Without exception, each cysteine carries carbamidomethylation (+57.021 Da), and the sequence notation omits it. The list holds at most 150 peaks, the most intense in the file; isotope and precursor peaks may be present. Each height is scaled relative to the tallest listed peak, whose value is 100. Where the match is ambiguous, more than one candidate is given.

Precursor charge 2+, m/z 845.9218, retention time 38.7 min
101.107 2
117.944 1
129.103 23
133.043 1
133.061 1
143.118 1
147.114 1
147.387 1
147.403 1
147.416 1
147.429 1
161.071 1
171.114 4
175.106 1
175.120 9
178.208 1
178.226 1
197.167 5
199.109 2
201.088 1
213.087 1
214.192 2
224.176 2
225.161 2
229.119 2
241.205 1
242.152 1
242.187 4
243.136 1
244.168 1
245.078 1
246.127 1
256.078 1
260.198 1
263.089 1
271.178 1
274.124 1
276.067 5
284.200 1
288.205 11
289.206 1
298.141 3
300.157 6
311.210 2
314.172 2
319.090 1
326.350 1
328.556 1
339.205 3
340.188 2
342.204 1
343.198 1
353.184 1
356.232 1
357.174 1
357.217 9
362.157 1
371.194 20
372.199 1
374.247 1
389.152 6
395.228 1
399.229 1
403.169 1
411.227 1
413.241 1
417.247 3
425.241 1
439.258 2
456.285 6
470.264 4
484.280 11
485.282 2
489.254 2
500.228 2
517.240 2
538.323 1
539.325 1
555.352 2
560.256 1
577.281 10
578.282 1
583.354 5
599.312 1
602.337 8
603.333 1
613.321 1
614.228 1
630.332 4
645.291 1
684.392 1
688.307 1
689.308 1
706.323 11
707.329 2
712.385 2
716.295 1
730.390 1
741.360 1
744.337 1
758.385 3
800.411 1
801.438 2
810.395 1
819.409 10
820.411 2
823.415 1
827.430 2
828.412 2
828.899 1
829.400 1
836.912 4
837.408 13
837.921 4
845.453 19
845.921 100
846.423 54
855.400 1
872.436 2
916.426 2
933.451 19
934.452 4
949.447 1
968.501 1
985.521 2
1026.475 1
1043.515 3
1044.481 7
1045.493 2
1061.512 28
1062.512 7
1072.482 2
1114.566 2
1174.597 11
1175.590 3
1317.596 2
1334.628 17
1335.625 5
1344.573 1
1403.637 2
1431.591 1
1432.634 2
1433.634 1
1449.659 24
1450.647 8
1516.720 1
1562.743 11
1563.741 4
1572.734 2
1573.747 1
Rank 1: KLDCIQNLECEIR (confidence 99%)
Modified residues: only the fixed ones
Chemical formula: C69H119N21O24S2
Error: +6.6 ppm
Observed mass: 1689.829 Da
Fragment ions: y1 175.12; y2 288.21; y3 417.25; y4 577.28; y5 706.32; y6 819.41; y7 933.45; y8 1061.51; y9 1174.60; y10 1334.63; y11 1449.66; y12 1562.74; b2 242.19; b3 357.22; b5 630.33; b6 758.39; b7 872.44; b8 985.52; b9 1114.57; b11 1403.64; b12 1516.72; y2-NH3 271.18; y4-NH3 560.26; y5-H2O 688.31; y7-NH3 916.43; y8-NH3 1044.48; y10-NH3 1317.60; y11-NH3 1432.63; b2-H2O 224.18; b2-NH3 225.16; b3-H2O 339.21; b3-NH3 340.19; b6-NH3 741.36; b7-NH3 855.40; b8-NH3 968.50; a1 101.11; a2 214.19; a5 602.34; a6 730.39; parent-H2O++ 836.91; parent-NH3++ 837.41; parent++ 845.92; int(LD) 229.12; int(IQ) 242.15; int(LE) 243.14; int(CI-CO) 246.13; int(CI) 274.12; int(DC) 276.07; int(NLE) 357.17; int(LDC) 389.15; int(LEC) 403.17; imm C(cam) 133.04; y2 isotope 289.21; y4 isotope 578.28; a5 isotope 603.33; y5-H2O isotope 689.31; y5 isotope 707.33; y6 isotope 820.41; parent-NH3++ isotope 837.92; parent++ isotope 846.42; y7 isotope 934.45; y8-NH3 isotope 1045.49; y8 isotope 1062.51; y9 isotope 1175.59; y10 isotope 1335.63; y11-NH3 isotope 1433.63; y11 isotope 1450.65; y12 isotope 1563.74

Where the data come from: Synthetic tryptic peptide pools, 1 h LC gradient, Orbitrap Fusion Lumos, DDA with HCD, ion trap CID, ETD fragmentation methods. Experimental condition: run type: standard; material: synthetic tryptic peptide pool. Dissociation method: HCD. Material: synthetic peptides.